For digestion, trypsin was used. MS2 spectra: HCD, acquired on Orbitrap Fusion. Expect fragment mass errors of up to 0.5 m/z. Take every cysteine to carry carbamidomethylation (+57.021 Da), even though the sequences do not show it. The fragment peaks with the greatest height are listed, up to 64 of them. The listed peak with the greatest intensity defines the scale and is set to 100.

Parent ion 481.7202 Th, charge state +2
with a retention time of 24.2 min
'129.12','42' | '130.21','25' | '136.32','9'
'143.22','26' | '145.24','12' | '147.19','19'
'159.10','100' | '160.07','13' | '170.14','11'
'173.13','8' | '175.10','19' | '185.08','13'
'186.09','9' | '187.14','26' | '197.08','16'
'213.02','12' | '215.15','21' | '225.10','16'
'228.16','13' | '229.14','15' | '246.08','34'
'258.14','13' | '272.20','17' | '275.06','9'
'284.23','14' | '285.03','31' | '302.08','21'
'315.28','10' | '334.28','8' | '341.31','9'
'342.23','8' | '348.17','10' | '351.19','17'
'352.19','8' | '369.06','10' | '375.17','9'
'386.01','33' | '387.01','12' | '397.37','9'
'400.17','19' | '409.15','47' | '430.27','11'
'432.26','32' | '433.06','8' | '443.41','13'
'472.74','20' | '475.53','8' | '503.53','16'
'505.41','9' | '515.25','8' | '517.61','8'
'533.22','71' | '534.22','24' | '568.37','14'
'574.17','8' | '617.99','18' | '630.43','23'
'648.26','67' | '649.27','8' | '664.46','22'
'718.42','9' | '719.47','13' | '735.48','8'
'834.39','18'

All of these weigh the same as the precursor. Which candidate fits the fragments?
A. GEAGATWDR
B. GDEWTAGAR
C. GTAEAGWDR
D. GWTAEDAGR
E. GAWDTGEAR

Pick E, GAWDTGEAR. The b and y ions that match come to 6 for A, 6 for B, 4 for C, 3 for D and 10 for E.

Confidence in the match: 99%
Annotated peaks: 159.10 is imm. W; 533.22 is y5; 648.26 is y6; 129.12 is b2; 246.08 is y2; 432.26 is y4; 534.22 is y5 13C; 472.74 is prec-H2O^2; 175.10 is y1; 834.39 is y7; 229.14 is y2-NH3; 228.16 is y2-H2O; 375.17 is y3; 515.25 is y5-H2O; 649.27 is y6 13C